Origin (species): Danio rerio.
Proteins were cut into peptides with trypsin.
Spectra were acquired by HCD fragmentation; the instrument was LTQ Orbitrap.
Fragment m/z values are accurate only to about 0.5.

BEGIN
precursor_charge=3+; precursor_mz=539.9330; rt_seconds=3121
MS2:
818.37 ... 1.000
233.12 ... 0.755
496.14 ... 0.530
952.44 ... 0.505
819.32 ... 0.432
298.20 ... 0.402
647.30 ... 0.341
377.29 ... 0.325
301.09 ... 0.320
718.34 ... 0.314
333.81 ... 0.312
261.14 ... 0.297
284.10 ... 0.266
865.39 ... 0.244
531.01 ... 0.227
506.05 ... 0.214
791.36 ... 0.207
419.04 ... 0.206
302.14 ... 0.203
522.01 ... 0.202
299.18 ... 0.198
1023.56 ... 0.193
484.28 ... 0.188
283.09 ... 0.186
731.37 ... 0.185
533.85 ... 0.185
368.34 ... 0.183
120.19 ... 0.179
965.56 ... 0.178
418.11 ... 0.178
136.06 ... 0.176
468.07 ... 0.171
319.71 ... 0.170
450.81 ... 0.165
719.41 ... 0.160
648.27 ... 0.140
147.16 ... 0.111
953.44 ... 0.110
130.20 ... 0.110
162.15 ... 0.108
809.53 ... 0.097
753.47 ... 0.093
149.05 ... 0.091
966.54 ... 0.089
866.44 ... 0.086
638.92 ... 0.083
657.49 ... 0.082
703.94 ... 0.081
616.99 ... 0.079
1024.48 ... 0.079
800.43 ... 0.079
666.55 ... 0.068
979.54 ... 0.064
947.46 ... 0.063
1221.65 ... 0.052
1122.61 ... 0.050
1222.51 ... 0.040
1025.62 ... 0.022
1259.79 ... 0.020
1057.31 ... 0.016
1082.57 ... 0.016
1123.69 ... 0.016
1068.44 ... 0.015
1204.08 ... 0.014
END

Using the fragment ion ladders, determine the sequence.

Precursor neutral mass is 1616.777 Da (m/z 539.9330, charge state 3+).

y series, reading in from the C-terminus, initial value water plus a proton (19.018):
y1 147.16: +128.14 = K/Q
y(n) 484.28: +337.12 = a gap (residues unknown)
y(n) 647.30: +163.02 = Y
y(n) 718.34: +71.04 = A
y(n) 865.39: +147.05 = F
y(n) 952.44: +87.05 = S
y(n) 1023.56: +71.12 = A
y(n) 1122.61: +99.05 = V
y(n) 1259.79: +137.18 = H
From the last y ion to the intact peptide (MH+): 357.99 = a gap (residues unknown)

b series | from N-terminus | start H+ (1.007):
b(n) 496.14: +495.13 = a gap (residues unknown)
b(n) 1221.65: +725.51 = a gap (residues unknown)
Delta mass, final b ion to full peptide (MH+ minus water): 378.12 = a gap (residues unknown)

Given the precursor mass, the b ion at 1221.65 and the y ion at 484.28 break bonds that are 87.14 apart: S
Given the precursor mass, the b ion at 1221.65 and the y ion at 147.16 break bonds that are 249.98 apart: a gap, perhaps H + L/I, or S + Y

What the steps support is [357.99 Da]HVASFAYS[249.98 Da](K/Q); they leave the rest open.

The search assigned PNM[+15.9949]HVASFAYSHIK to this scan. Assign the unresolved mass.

- PNM[+15.9949]: calculated 358.131, observed 357.99
- HI: calculated 250.143, observed 249.98
Calculated mass 1616.777 Da; observed 1616.777 Da.

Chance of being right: 98%
Matched peaks: y1 147.16 | y4 484.28 | y5 647.30 | y6 718.34 | y7 865.39 | y8 952.44 | y9 1023.56 | y10 1122.61 | y11 1259.79 | y12++ 703.94 | b4 496.14 | b5++ 298.20 | b6++ 333.81 | b7++ 377.29 | b8++ 450.81 | b11 1221.65 | b7-H2O++ 368.34 | prec-H2O+++ 533.85 | imm(F) 120.19 | imm(Y) 136.06 | y6 13C 719.41 | y7 13C 866.44 | y9 13C 1024.48 | y10 13C 1123.69 | b11 13C 1222.51